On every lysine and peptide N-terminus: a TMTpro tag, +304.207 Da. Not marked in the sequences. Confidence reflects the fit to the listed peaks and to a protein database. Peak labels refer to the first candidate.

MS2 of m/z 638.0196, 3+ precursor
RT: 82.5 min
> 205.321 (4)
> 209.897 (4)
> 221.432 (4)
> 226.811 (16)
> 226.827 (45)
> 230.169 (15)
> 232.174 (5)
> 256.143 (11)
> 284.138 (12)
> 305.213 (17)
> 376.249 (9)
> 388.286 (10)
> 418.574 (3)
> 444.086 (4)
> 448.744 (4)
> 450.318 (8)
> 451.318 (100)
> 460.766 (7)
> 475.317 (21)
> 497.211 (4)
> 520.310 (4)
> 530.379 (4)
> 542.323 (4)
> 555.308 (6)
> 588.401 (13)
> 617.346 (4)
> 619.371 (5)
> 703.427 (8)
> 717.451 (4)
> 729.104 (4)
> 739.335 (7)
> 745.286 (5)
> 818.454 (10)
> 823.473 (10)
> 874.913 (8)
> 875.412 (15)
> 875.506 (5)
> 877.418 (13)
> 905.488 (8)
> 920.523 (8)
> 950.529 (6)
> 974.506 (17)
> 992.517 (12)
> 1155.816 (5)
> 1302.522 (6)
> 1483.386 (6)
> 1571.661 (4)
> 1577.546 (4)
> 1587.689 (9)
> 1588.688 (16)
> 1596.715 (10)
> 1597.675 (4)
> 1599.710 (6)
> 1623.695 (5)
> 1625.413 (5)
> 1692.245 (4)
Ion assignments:
- y1 +K, 451.318
- y3 +WW, 823.473
- y4 +P, 920.523
- y4++, 460.766
- b1 +A, 376.249
- b2 +V, 475.317
- b3 +L, 588.401
- b4 +D, 703.427
- b5 +D, 818.454
- b6 +S, 905.488
- b7 +S, 992.517
- b7-H2O, 974.506
- whole tag, 305.213
Sequence: AVLDDSSPWWK (almost certain, 99%)
Modifications: only the fixed ones | Calculated monoisotopic mass: 1911.0387 Da | Backbone bonds with an ion: 9 of 10 | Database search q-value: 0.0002 | From protein: Penicillin G acylase (Bd2313, Q6MKS0) | Protein's organism: Bdellovibrio bacteriovorus

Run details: Sample species: Bdellovibrio bacteriovorus HD100. Sample details: strain: HD100 and K-12 MG1655; material: cell pellet; genotype: wild type; medium: Ca/HEPES buffer. The sample was digested using trypsin. For these measurements the instrument was Orbitrap Fusion Lumos.